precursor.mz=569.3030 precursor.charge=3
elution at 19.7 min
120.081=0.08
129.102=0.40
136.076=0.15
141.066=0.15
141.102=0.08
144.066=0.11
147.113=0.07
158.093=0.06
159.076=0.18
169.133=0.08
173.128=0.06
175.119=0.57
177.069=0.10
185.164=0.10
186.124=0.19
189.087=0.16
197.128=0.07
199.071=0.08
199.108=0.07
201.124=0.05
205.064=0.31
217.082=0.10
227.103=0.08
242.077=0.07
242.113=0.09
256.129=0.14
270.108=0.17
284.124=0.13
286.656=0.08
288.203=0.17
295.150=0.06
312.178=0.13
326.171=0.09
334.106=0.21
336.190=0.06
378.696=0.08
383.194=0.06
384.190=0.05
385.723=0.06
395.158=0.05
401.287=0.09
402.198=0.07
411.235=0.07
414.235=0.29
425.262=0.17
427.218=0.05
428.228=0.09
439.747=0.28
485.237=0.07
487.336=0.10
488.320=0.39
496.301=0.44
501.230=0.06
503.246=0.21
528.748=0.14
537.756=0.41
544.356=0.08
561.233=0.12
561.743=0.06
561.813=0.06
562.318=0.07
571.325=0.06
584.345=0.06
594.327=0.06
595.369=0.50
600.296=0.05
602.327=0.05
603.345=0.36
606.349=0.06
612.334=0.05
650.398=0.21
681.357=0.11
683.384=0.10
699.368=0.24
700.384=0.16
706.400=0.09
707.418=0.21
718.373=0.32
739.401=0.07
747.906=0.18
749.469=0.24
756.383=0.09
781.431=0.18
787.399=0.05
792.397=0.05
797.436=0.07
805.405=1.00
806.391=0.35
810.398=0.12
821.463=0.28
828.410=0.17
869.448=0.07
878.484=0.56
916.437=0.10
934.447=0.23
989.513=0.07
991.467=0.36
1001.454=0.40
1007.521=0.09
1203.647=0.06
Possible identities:
* DTGKTPVEPE(cam)VAIHR, 90%
Mods: carbamidomethylation on E10
Elemental formula: C73H120N22O25
Theoretical neutral mass: 1704.8795 Da
Mass error: +4.5 ppm
Share of listed intensity explained: 31%
Cleavages seen: 12 of 14
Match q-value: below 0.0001
Protein match: Small ribosomal subunit protein uS10 (RPS20, P60866)
Protein positions: 5-19
Precursor neutral mass: 1704.887 Da
Residues the ladder does not order: D1-T2, G3-K4
Annotation:
158.093  y(1)-NH3
175.119  y(1)
189.087  a(2)
199.071  b(2)-H2O
217.082  b(2)
295.150  y(2)-NH3
312.178  y(2)
326.171  PVE internal
383.194  PE(cam)V internal
384.190  b(4)-H2O
402.198  b(4)
425.262  y(3)
427.218  TPVE internal
439.747  y(7)²⁺
485.237  b(5)-H2O
496.301  y(4)
503.246  b(5)
595.369  y(5)
600.296  b(6)
602.327  y(10)²⁺
681.357  b(7)-H2O
699.368  b(7)
781.431  y(6)
810.398  b(8)-H2O
828.410  b(8)
878.484  y(7)
989.513  y(8)-H2O
1007.521  y(8)
1203.647  y(10)

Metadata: The sample derives from Homo sapiens. Conditions of this sample: strain: HEK293T; material: cells; treatment: paclitaxel (mitotic arrest); time: mitosis; medium: DMEM with 10% fetal bovine serum; extract: anti-FLAG immunoprecipitation, in-gel digest. Protease for the digest: trypsin. Fragmentation by HCD; spectra measured on Q Exactive HF.